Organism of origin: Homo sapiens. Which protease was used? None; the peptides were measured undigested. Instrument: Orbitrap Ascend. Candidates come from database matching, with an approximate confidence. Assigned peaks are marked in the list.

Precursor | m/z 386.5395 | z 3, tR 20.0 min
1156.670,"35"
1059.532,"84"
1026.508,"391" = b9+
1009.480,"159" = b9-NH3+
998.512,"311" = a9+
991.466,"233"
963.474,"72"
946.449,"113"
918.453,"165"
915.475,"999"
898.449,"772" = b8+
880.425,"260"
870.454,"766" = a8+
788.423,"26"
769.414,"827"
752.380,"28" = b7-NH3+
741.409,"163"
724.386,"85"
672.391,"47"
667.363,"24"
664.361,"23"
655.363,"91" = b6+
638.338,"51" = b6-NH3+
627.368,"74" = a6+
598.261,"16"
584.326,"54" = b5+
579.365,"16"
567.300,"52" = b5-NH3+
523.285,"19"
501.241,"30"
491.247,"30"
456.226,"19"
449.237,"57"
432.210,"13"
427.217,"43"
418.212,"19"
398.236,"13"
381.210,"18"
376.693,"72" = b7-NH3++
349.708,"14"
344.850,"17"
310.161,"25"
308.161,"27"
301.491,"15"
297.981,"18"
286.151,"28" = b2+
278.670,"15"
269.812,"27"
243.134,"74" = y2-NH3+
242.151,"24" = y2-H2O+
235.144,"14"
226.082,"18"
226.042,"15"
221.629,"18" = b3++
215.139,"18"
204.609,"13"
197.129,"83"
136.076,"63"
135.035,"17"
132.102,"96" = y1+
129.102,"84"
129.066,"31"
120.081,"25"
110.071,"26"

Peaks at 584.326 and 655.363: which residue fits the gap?
It works out to 71.037, which fits alanine (A) (residue mass 71.037).

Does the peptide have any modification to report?
No, none.

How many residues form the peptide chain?
10 residues.

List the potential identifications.
RERAAANEQL
Conf.: high, 99%

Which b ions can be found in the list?
b2, b3, b5, b6, b8 and b9.

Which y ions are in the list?
y1.

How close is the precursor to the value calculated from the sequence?
The theoretical value, m/z 386.5389, yields a relative error of +1.5 ppm.

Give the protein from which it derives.
MICOS complex subunit MIC19 (CHCHD3, Q9NX63), residues 93 to 102.